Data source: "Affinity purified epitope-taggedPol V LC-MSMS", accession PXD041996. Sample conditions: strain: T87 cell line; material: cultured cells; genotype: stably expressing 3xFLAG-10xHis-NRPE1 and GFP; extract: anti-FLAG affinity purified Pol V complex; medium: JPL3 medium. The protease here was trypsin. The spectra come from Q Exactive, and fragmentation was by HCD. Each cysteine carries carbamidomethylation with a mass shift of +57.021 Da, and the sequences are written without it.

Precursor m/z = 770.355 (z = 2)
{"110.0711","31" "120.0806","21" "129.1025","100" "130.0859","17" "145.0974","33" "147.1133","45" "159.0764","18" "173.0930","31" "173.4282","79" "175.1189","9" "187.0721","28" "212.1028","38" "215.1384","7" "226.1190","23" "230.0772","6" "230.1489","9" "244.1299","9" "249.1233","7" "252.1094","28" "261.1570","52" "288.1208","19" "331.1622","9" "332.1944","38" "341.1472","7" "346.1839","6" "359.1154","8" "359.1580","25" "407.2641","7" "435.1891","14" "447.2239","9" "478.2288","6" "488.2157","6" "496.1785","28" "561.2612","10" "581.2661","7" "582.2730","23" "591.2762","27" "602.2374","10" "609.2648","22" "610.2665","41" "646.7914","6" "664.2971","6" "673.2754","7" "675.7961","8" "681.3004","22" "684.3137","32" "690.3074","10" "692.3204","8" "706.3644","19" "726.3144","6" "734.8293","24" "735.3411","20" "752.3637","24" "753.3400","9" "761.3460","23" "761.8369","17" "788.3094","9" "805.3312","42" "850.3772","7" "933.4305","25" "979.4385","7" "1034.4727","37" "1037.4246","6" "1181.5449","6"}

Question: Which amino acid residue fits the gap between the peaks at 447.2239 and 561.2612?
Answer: gap=114.0373; residue=asparagine (N); residue mass=114.0429

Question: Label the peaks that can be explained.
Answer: 147.1133 -> y1 +K, 261.1570 -> y2 +N, 332.1944 -> y3 +A, 447.2239 -> y4 +D, 561.2612 -> y5 +N, 690.3074 -> y6 +E, 805.3312 -> y7 +D, 933.4305 -> y8 +K, 1034.4727 -> y9 +T, 1181.5449 -> y10 +F, 591.2762 -> y10++, 684.3137 -> y12++ +GE, 734.8293 -> y13++ +T, 173.0930 -> b2 +AT, 359.1580 -> b4 +GE, 979.4385 -> b9, 129.1025 -> y1-H2O, 130.0859 -> y1-NH3, 244.1299 -> y2-NH3, 673.2754 -> y6-NH3, 788.3094 -> y7-NH3, 582.2730 -> y10-H2O++, 646.7914 -> y11-H2O++, 675.7961 -> y12-NH3++, 726.3144 -> y13-NH3++, 212.1028 -> b3-H2O, 341.1472 -> b4-H2O, 488.2157 -> b5-H2O, 145.0974 -> a2, 331.1622 -> a4, 761.3460 -> parent-H2O++, 761.8369 -> parent-NH3++, 159.0764 -> internal TG, 187.0721 -> internal GE, 230.0772 -> internal ND, 230.1489 -> internal TK, 249.1233 -> internal FT, 288.1208 -> internal TGE, 435.1891 -> internal TGEF, 120.0806 -> imm. F

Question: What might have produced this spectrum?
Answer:
1. ATGEFTKDENDANK [very high]

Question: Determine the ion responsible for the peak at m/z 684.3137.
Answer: At m/z 684.3137: y12++, corresponding to the last 12 residues (GEFTKDENDANK), charge 2+.

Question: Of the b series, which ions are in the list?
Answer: b2, b4 and b9.

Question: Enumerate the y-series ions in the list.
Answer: y1, y2, y3, y4, y5, y6, y7, y8, y9, y10, y12 and y13.

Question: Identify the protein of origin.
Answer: Coatomer subunit beta-1 (At4g31480, Q9SV21), residues 700 to 713; it is shared, with other genes numbering 1.